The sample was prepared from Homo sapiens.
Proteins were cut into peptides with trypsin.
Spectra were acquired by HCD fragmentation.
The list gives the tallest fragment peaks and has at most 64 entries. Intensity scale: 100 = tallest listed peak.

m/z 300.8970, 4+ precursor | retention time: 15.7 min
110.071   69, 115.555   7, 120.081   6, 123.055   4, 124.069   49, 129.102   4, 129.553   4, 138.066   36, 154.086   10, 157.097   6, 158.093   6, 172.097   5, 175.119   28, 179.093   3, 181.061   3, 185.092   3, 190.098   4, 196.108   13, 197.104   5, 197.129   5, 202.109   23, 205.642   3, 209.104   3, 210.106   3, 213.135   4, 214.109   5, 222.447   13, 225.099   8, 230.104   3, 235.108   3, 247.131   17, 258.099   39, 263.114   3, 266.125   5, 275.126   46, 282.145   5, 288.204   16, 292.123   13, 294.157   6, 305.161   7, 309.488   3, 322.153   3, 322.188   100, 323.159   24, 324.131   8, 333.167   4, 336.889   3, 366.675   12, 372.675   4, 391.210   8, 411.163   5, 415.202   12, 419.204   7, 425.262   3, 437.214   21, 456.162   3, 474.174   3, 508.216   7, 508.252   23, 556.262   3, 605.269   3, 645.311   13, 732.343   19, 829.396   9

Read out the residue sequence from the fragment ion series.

Precursor (4+) at m/z 300.8970: neutral mass 1199.559 Da.

Start at 19.018 (water plus a proton) and follow the y series from the C-terminus:
y1 175.119: +156.101 = R
y2 322.188: +147.069 = F
y3 437.214: +115.026 = D
y4 508.252: +71.038 = A
y5 645.311: +137.059 = H
y6 732.343: +87.032 = S
y7 829.396: +97.053 = P
Remaining mass between the last y ion and MH+: 371.17 = an open gap

b series from the N-terminal end, starting value H+ (1.007):
b2 275.126: +274.119 = a gap consistent with H + H
b? 556.262: +281.136 = an open gap

Joining the ladders at b 275.126 and y 829.396: 97.05 = P

What the steps support is [gap 274.119]PPSHADFR; they leave the rest open.

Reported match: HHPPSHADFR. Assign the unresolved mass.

274.119: HH, 274.118 by calculation
Its calculated mass is 1199.558 Da, and the precursor gives 1199.559.

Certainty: secure
Fragment matches: 322.188 y2, 110.071 H immonium, 275.126 b2, 138.066 b2++, 175.119 y1, 323.159 y5++, 508.252 y4, 437.214 y3, 732.343 y6, 247.131 a2, 645.311 y5, 366.675 y6++, 415.202 y7++, 829.396 y7, 324.131 internal HAD, 225.099 internal SH, 508.216 internal PSHAD, 305.161 y2-NH3, 419.204 y3-H2O, 158.093 y1-NH3, 120.081 F immonium, 157.097 internal PS-CO, 411.163 internal SHAD, 282.145 internal PPS, 197.104 internal SH-CO, 556.262 b5, 309.488 y8+++, 210.106 y3-H2O++, 209.104 internal HA, 322.153 internal PSH, 605.269 internal PPSHAD, 185.092 internal PS